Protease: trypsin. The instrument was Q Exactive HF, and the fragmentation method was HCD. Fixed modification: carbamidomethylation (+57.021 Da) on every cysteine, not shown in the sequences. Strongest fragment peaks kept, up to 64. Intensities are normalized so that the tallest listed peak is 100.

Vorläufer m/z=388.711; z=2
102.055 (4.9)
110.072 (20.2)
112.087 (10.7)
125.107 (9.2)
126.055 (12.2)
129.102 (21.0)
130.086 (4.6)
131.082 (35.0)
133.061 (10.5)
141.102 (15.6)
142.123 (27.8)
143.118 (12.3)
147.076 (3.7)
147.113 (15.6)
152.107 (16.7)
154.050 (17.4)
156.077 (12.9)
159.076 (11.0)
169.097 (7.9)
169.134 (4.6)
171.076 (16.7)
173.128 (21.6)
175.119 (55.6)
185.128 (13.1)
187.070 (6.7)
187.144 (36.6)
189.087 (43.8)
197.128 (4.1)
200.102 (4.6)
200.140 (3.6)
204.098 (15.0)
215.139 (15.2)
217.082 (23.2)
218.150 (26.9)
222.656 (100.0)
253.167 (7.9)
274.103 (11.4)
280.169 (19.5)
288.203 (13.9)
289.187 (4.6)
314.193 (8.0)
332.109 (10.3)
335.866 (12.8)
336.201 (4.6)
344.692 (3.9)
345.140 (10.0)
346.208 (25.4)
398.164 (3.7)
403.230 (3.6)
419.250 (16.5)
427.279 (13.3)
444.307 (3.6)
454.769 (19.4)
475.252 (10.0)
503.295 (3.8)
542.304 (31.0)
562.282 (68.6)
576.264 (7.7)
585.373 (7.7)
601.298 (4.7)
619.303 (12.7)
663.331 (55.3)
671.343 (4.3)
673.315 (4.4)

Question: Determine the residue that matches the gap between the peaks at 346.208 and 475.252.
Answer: Observed difference: 129.044. Matching residue: glutamate (E). Residue mass: 129.043.

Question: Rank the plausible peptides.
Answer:
1. LTSEGAAK (0.99)

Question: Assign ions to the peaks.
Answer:
y1+: 147.113
y2+: 218.150
y3+: 289.187
y4+: 346.208
y5+: 475.252
y6+: 562.282
y7+: 663.331
b2+: 215.139
y1-H2O+: 129.102
y1-NH3+: 130.086
y2-H2O+: 200.140
b2-H2O+: 197.128
a2+: 187.144
int GAA: 200.102
int SEG: 274.103
int SEGA: 345.140
imm E: 102.055

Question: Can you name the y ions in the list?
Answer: y1, y2, y3, y4, y5, y6 and y7.

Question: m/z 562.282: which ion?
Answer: Identity of m/z 562.282: y6+ - the last 6 residues (SEGAAK), charge 1+.

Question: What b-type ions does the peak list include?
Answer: b2.

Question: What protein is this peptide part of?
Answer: Centromere protein V (CENPV, Q7Z7K6), residues 127 to 134.